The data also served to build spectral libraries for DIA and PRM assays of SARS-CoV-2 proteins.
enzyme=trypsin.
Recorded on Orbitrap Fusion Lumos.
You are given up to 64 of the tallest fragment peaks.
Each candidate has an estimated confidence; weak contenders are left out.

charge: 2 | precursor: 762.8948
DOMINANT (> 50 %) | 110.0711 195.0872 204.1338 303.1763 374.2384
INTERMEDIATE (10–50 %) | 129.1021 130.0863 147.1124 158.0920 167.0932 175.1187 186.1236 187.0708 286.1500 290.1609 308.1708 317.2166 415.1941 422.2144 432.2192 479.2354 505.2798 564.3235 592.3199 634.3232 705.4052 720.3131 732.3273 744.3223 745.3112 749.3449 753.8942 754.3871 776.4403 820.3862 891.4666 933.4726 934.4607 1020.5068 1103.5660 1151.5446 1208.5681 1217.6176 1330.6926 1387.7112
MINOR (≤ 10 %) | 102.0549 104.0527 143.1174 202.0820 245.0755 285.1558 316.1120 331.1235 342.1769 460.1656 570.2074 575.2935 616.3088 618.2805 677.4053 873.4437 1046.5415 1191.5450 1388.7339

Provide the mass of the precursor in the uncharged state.
Applying (m/z − 1.00728) × 2 yields 1523.775 Da.

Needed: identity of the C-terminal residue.
The residue is lysine (K).

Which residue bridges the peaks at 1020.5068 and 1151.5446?
The spacing comes out at 131.0378. That corresponds to methionine (M), residue mass 131.0405.

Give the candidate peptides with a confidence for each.
HGLNGILADEMGLGK
Estimated confidence: almost certain
Alternatives: none

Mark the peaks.
  102.0549 immonium E
  104.0527 immonium M
  110.0711 immonium H
  129.1021 y1-H2O
  130.0863 y1-NH3
  147.1124 y1
  167.0932 a2
  186.1236 y2-H2O
  187.0708 internal AD
  195.0872 b2
  204.1338 y2
  245.0755 internal DE
  285.1558 internal GLN
  290.1609 b3-H2O
  308.1708 b3
  316.1120 internal ADE
  317.2166 y3
  342.1769 internal GLNG
  374.2384 y4
  422.2144 b4
  479.2354 b5
  505.2798 y5
  564.3235 a6
  575.2935 b6-NH3
  592.3199 b6
  616.3088 y6-H2O
  634.3232 y6
  677.4053 a7
  705.4052 b7
  732.3273 y7-NH3
  749.3449 y7
  753.8942 parent-H2O^2
  754.3871 parent-NH3^2
  776.4403 b8
  820.3862 y8
  891.4666 b9
  933.4726 y9
  1020.5068 b10
  1046.5415 y10
  1103.5660 y11
  1151.5446 b11
  1191.5450 b12-NH3
  1208.5681 b12
  1217.6176 y12
  1330.6926 y13
  1387.7112 y14

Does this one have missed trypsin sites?
None were missed.

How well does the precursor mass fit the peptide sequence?
Error in ppm: -1.0 (calculated m/z 762.8956).

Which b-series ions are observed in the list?
b2, b3, b4, b5, b6, b7, b8, b9, b10, b11 and b12.

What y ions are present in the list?
y1, y2, y3, y4, y5, y6, y7, y8, y9, y10, y11, y12, y13 and y14.